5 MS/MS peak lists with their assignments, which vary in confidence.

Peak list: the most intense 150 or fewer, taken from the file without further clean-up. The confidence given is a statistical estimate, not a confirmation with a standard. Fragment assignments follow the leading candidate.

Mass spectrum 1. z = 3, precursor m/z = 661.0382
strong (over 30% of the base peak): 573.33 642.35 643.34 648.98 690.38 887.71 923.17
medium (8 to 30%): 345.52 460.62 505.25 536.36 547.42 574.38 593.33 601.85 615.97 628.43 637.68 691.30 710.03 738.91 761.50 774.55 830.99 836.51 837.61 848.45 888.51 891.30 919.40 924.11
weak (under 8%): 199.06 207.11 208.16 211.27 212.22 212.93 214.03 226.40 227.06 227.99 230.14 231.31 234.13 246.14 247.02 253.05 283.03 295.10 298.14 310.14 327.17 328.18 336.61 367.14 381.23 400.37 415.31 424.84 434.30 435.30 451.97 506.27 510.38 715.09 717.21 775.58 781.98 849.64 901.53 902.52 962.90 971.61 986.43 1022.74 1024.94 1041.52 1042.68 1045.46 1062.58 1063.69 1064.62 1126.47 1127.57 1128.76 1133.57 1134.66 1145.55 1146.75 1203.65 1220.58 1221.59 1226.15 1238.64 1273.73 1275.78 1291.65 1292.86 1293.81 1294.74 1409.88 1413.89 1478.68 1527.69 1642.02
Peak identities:
- y4, 435.30
- y5 +T, 536.36
- y6 +G, 593.33
- y7 +P, 690.38
- y8 +A, 761.50
- y8^2+, 381.23
- y9 +S, 848.45
- y9^2+, 424.84
- y10 +A, 919.40
- y10^2+, 460.62
- y12 +PE, 1145.55
- y12^2+, 573.33
- y15^2+ +TET, 738.91
- y16^2+ +A, 774.55
- y17^2+ +L, 830.99
- y18^2+ +L, 887.71
- y19^2+ +A, 923.17
- y19^3+, 615.97
- b4, 434.30
- b5 +A, 505.25
- b8 +TET, 836.51
- b10 +PE, 1062.58
- b11 +A, 1133.57
- b13 +SA, 1291.65
- y10-H2O, 901.53
- b12-NH3, 1203.65
- b12-H2O^2+, 601.85
- b13-H2O^2+ or b13-NH3^2+, 637.68
- y7 isotope, 691.30
- b8 isotope, 837.61
- y9 isotope, 849.64
- b10 isotope, 1063.69
- y12 isotope, 1146.75
Putative peptide: K(+8)ALLATETPEASAPGTSGK(+8)K(+8) (0.99)
Explained intensity: 61%
Measured neutral mass: 1980.093 Da

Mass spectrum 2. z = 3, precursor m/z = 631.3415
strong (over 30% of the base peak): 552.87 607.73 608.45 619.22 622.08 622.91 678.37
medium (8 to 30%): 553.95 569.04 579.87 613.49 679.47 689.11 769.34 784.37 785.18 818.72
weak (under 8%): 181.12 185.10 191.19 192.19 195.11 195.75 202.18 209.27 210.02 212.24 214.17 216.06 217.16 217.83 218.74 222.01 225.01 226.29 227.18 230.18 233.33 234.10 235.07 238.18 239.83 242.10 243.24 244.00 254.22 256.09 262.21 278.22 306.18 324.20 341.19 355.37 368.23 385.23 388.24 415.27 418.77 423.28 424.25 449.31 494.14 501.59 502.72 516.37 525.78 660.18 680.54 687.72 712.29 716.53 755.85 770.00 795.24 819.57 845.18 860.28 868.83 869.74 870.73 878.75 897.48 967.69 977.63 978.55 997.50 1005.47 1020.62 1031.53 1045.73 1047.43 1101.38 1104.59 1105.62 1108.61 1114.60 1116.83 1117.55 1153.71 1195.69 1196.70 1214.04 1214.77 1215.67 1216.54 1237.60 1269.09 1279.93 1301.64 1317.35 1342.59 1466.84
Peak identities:
- y6, 678.37
- y12^2+, 689.11
- b4, 516.37
- b8^2+, 501.59
- b10 +PD, 1214.77
- b10^2+, 607.73
- b13^2+ +PPE, 769.34
- b15^2+ +VT, 869.74
- b15^3+, 579.87
- y6 isotope, 679.47
- b10 isotope, 1215.67
Putative peptide: TK(+8)YDR(+10)PGR(+10)PDPPEVTK(+8) (0.65)
Measured neutral mass: 1891.003 Da

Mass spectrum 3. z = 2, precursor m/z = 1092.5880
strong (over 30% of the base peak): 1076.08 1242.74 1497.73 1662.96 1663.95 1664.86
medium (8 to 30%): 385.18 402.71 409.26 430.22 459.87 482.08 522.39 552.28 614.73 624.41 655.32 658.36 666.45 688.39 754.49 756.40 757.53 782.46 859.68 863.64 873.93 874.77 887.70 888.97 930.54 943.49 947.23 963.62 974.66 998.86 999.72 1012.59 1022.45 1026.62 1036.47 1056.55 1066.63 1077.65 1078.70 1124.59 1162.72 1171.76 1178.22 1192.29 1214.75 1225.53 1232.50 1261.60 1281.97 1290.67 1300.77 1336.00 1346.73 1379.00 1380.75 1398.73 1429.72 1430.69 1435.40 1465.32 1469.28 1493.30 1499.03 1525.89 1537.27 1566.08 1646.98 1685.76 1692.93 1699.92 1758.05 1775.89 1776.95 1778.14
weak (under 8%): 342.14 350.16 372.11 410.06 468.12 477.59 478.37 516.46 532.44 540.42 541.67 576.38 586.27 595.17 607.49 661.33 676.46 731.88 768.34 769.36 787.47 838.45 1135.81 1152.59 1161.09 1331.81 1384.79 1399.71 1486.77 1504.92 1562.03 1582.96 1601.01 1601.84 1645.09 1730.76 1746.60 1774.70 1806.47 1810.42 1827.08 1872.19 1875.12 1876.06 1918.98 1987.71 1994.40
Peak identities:
- y5, 540.42
- y8 +TAF, 859.68
- y9 +Y, 1022.45
- y10 +I, 1135.81
- y12^2+ +EG, 661.33
- y15 +PED, 1662.96
- y16 +L, 1775.89
- y17 +V, 1875.12
- b4, 409.26
- b5 +L, 522.39
- b8 +PED, 863.64
- b11 +EGI, 1162.72
- b14 +YTA, 1497.73
- b9-H2O, 974.66
- y15 isotope, 1663.95
Putative peptide: IPVVLPEDEGIYTAFASNIK(+8) (0.60)
Measured neutral mass: 2183.161 Da

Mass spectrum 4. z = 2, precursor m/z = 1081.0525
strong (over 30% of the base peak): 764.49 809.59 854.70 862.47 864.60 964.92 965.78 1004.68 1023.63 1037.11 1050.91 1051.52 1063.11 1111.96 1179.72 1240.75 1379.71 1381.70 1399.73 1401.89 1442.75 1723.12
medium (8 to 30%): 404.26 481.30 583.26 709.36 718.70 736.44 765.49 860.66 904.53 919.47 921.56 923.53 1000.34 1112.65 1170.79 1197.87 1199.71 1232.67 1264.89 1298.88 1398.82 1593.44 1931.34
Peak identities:
- y7, 764.49
- y9 +TV, 964.92
- y10 +F, 1111.96
- y11 +E, 1240.75
- y17, 1931.34
- b8, 921.56
- b9 +E, 1050.91
- b10 +F, 1197.87
- b11 +T, 1298.88
- b15, 1723.12
- y7 isotope, 765.49
- y9 isotope, 965.78
Putative peptide: VMDFVTDLEFTVPDLVQGK(+8) (0.90)
Explained intensity: 29%
Measured neutral mass: 2160.090 Da

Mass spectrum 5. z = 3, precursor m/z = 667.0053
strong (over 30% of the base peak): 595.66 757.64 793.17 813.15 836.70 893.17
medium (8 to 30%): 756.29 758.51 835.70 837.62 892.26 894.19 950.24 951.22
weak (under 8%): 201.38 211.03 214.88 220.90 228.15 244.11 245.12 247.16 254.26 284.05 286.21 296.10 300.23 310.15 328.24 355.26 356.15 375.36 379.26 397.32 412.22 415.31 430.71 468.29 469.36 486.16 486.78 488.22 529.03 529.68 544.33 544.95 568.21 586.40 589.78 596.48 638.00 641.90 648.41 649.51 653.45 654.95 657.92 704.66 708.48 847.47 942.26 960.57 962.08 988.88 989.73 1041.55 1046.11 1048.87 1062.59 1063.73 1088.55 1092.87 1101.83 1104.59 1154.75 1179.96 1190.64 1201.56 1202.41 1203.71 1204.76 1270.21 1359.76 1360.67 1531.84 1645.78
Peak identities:
- y13^2+, 757.64
- y14^2+ +A, 793.17
- y15^2+ +S, 836.70
- y16^2+ +I, 893.17
- y16^3+, 595.66
- y17^2+ +D, 950.24
- b5, 486.16
- b4-H2O, 397.32
- b5-H2O, 468.29
Putative peptide: VDISAPDVDVQGPDWHLK(+8) (0.99)
Explained intensity: 52%
Measured neutral mass: 1997.994 Da

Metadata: Sampled organism(s): Mus musculus. The study asks which proteins lie close to the filamin-C (FLNc) Ig-like domains 18-21, including its unique insert, in contracting mouse myotubes, using quantitative BioID. SILAC-labelled C2 myotubes expressing BirA* alone, BirA*-FLNc d18-21 with biotin, or BirA*-FLNc d18-21 without biotin were mixed 1:1:1 before streptavidin pull-down. Triple SILAC C2 myotubes with electrical pulse stimulation for 4 h, 50 µM biotin for 24 h, lysates mixed 1:1:1, streptavidin bead capture, on-bead trypsin digestion, nano-RPLC C18 on LTQ Orbitrap Elite with CID. Experimental condition: strain: C2; material: myotubes; treatment: electrical pulse stimulation 4 h; time: differentiation day 4; extract: streptavidin pull-down of biotinylated proteins; mixed conditions: BirA* control, BirA*-FLNc d18-21 with biotin, BirA*-FLNc d18-21 without biotin. Digestion protease: trypsin. MS used: LTQ Orbitrap Elite. MS2 resolution: low (0.5 m/z tolerance).